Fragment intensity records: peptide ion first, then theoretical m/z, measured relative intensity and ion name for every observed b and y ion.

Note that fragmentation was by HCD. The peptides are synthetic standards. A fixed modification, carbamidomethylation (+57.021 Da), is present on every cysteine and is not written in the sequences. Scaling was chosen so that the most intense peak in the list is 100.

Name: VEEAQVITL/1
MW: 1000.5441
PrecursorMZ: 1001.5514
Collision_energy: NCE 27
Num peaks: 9
229.118 16 b2
233.150 6 y2
358.161 37 b3
429.198 27 b4
557.257 88 b5
573.361 5 y5
656.325 100 b6
769.409 29 b7
870.457 8 b8

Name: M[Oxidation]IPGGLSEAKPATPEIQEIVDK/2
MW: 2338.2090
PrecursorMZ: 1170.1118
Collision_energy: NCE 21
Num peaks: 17
474.292 6 y4
585.307 5 b6
731.393 3 y6
801.381 5 b8
872.418 7 b9
933.469 4 b18²⁺
990.011 3 b19²⁺
1000.513 23 b10
1039.546 6 b20²⁺
1040.052 100 y20²⁺
1070.573 10 y9
1097.059 22 b21²⁺
1097.566 25 b11
1269.651 6 b13
1339.710 43 y12
1467.805 4 y13
1538.842 3 y14

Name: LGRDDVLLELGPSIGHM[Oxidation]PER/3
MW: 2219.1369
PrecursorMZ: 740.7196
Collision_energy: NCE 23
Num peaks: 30
175.119 16 y1
343.158 4 y5²⁺
371.669 6 y6²⁺
385.214 5 b7²⁺
401.214 35 y3
441.756 7 b8²⁺
506.277 56 b9²⁺
520.253 100 y9²⁺
548.250 8 y4
548.764 68 y10²⁺
557.268 8 b5
562.819 15 b10²⁺
591.330 31 b11²⁺
605.306 59 y11²⁺
683.372 6 b13²⁺
685.309 18 y5
726.369 9 y13²⁺
742.330 66 y6
769.420 35 b7
836.954 7 b16²⁺
855.414 15 y7
882.504 28 b8
910.472 36 b17²⁺
1011.547 70 b9
1023.520 9 b19²⁺
1039.499 64 y9
1096.520 49 y10
1124.631 42 b10
1181.652 57 b11
1209.604 8 y11

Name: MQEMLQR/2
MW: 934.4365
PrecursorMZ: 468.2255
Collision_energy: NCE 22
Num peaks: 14
175.119 5 y1
260.106 41 b2
274.155 1 y4²⁺
303.178 7 y2
338.676 1 y5²⁺
389.149 12 b3
402.705 13 y6²⁺
416.262 10 y3
520.189 2 b4
547.302 20 y4
633.273 1 b5
676.345 100 y5
761.332 1 b6
804.403 22 y6